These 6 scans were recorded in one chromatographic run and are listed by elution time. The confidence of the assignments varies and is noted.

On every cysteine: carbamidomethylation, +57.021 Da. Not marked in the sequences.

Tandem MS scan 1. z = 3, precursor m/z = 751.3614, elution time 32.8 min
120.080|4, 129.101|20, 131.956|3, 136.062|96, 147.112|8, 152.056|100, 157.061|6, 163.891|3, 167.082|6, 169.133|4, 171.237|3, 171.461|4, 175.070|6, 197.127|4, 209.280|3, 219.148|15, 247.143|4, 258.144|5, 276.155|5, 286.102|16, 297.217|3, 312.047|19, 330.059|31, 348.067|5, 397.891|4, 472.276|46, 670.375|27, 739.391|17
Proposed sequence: SSEPVKETVQTTQS[Phospho]PTPVEK (0.85) / something else (0.15)
Formula: C92H155N24O39P
Protein's organism: Homo sapiens
Fragment matches:
ion	m/z
y1-H2O+	129.101
y1+	147.112
b2-H2O+	157.061
b2+	175.070
y2-H2O+	258.144
y2+	276.155
b3-H2O+	286.102
y4+	472.276
y6+	670.375
y7-H3PO4+	739.391

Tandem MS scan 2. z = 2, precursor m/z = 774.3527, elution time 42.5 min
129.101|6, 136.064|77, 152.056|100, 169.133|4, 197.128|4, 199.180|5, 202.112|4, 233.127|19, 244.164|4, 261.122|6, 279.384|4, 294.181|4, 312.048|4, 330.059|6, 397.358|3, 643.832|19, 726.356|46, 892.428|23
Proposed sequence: YPPVTPS[Phospho]PPCQPK (0.60) / YPPVT[Phospho]PSPPCQPK (0.30)
Too few site-determining ions to place the modification firmly.
Fragment matches for the first candidate:
ion	m/z
y1-H2O+	129.101
a2+	233.127
y2+	244.164
b2+	261.122
internal PPV	294.181
y12-H3PO4++	643.832
y6+	726.356
y8-H3PO4+	892.428

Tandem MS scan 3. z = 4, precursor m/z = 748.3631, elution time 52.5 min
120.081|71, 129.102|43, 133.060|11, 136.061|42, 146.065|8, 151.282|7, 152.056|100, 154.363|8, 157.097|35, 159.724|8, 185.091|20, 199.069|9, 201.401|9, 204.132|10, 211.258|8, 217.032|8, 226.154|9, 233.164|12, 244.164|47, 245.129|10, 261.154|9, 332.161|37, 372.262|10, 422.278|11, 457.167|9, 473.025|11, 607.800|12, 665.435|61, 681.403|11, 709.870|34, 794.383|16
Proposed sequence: SPFIEEQLHTVLEKS[Phospho]PENS[Phospho]PPVKPK (0.50) / SPFIEEQLHT[Phospho]VLEKSPENS[Phospho]PPVKPK (0.05) / something else (0.45)
Too few site-determining ions to place the modification firmly.
Fragment matches for the first candidate:
ion	m/z
Imm-F	120.081
y1-H2O+	129.102
a2+	157.097
b2+	185.091
y2-H2O+	226.154
y2+	244.164
internal PF	245.129
b3+	332.161
y3+	372.262
internal PPVK	422.278
y6+	665.435

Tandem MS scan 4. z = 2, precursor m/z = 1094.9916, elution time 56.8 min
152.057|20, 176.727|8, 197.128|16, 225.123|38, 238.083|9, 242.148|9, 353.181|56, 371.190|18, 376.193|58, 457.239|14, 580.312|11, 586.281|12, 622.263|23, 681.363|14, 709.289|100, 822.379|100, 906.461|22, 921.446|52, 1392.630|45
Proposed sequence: ELQSQISDTS[Phospho]VVLSMDNSR (0.35) / ELQSQISDT[Phospho]SVVLSMDNSR (0.30) / ELQSQIS[Phospho]DTSVVLSMDNSR (0.25)
Too few site-determining ions to place the modification firmly.
Fragment matches for the first candidate:
ion	m/z
b2-H2O+	225.123
internal LQ	242.148
b3-H2O+	353.181
b3+	371.190
y3+	376.193
internal LQSQ	457.239
b5+	586.281
y5+	622.263
b6-H2O+	681.363
y6+	709.289
y7+	822.379
y8+	921.446
y13-H3PO4+	1392.630

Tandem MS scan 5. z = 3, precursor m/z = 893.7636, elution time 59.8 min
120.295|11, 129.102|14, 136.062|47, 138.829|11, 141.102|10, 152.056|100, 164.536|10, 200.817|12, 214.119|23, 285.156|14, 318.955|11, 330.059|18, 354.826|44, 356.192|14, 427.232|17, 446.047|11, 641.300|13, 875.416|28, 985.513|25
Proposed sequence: AAAAAAAATMALAAPSSPTPES[Phospho]PTMLTK (0.35) / AAAAAAAATMALAAPSSPT[Phospho]PESPTMLTK (0.10) / AAAAAAAATMALAAPSSPTPESPT[Phospho]MLTK (0.10) / AAAAAAAATMALAAPSSPTPESPTMLT[Phospho]K (0.05) / something else (0.40)
Too few site-determining ions to place the modification firmly.
Fragment matches for the first candidate:
ion	m/z
y1-H2O+	129.102
b3+	214.119
b4+	285.156
b5+	356.192
b6+	427.232
y11++	641.300
b12+	985.513

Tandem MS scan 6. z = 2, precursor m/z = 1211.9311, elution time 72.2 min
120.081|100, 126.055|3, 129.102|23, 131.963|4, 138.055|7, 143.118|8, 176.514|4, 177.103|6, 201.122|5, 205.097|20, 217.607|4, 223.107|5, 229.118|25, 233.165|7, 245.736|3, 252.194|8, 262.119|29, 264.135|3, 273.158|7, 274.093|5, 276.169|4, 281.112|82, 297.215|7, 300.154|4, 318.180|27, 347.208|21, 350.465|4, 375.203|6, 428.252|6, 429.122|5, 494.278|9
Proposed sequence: VEAKEES[Phospho]EES[Phospho]DEDMGFGLFD (0.60) / something else (0.40)
Fragment matches:
ion	m/z
Imm-F	120.081
internal GF-CO	177.103
a2+	201.122
internal GF	205.097
b2+	229.118
internal GFG	262.119
y2+	281.112
b3+	300.154
internal FGL	318.180
internal GFGL	375.203
b4+	428.252

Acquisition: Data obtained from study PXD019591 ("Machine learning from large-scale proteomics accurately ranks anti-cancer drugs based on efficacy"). Derived from Homo sapiens. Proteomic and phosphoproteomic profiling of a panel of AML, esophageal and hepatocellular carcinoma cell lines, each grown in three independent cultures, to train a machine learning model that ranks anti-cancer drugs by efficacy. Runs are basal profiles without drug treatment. Experimental condition: material: cancer cell line. The proteins underwent trypsin digestion. MS used: Q Exactive Plus.